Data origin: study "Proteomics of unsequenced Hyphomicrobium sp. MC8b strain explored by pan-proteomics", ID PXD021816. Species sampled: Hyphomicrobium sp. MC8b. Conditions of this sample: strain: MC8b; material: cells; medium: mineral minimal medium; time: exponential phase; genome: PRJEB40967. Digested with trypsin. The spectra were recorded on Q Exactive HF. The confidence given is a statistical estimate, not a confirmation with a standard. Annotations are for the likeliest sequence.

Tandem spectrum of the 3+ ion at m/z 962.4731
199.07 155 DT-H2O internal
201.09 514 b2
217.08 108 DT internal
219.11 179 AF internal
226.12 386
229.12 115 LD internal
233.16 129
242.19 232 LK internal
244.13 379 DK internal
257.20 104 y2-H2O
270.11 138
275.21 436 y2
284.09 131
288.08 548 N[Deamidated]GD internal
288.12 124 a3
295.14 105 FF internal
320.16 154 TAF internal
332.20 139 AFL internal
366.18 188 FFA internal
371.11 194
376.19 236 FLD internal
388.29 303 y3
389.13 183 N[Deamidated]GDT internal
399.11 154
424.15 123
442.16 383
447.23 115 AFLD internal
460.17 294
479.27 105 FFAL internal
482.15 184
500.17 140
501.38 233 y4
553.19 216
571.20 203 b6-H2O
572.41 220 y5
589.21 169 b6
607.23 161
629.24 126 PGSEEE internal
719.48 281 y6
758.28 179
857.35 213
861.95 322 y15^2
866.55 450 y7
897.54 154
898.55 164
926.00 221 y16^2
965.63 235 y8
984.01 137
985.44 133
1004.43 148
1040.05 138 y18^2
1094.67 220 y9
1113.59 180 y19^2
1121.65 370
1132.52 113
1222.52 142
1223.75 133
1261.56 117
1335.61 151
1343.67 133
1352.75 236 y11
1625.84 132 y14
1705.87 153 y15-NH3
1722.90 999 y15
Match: AEN[Deamidated]GDTAFLDKPGSEEEEVFFALLKK
Probability correct: 0.95
Modifications: deamidation on N3; Molecular formula: C130H197N29O45; Calculated monoisotopic mass: 2884.4018 Da; Share of listed intensity explained: 64%; Backbone bonds with an ion: 16 of 25; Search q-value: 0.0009; Observed mass: 2884.397 Da; Order taken from the database: A1-E2, N3-T6, L9-D10, G13-E15